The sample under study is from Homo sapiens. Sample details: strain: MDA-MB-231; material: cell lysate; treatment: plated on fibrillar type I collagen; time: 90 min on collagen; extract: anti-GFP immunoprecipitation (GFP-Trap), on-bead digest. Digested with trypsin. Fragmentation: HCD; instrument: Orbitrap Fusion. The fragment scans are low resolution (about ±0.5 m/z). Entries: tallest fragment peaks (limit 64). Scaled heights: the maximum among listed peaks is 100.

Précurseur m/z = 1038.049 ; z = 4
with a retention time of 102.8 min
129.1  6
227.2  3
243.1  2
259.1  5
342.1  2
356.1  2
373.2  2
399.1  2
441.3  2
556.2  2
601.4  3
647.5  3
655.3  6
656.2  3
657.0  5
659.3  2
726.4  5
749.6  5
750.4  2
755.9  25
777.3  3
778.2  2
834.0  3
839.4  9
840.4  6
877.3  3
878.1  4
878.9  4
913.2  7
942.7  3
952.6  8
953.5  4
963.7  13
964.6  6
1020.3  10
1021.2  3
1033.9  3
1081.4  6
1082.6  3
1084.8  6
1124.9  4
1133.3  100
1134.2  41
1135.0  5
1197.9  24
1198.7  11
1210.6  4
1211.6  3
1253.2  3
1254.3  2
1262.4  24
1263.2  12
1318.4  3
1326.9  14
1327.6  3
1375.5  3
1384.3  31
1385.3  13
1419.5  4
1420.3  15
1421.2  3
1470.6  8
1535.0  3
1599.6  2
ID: IKQADVALLEETADEEEPELTASLPRELTLQDVELLK - secure, 99%
Calculated mass: 4148.1628 Da; Intensity explained: 63%; Backbone bonds with an ion: 20 of 36; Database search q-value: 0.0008; Source protein: E3 ubiquitin-protein ligase TRIM32 (TRIM32, Q13049); Organism: Homo sapiens; Precursor neutral mass: 4148.167 Da; Residues the ladder does not order: I1-A4, T12-A13, T21-S23, P25-D32, V33-E34, L35-K37
Fragment annotation: y1-H2O at 129.1, y2-NH3 at 243.1, a3 at 342.1, y3-NH3 at 356.1, y3 at 373.2, b4 at 441.3, b5 at 556.2, y5 at 601.4, b6 at 655.3, b6 iso1 at 656.2, b7 at 726.4, y20^3 at 755.9, y13^2 at 777.3, y14^2 at 834.0, b8 at 839.4, b8 iso1 at 840.4, b9 at 952.6, b9 iso1 at 953.5, y17^2 at 963.7, y18^2 at 1020.3, b10 at 1081.4, b10 iso1 at 1082.6, y19^2 at 1084.8, y20^2 at 1133.3, y21^2 at 1197.9, b11 at 1210.6, b11 iso1 at 1211.6, y22^2 at 1262.4, y23^2 at 1326.9, y24^2 at 1384.3, y27^2 at 1535.0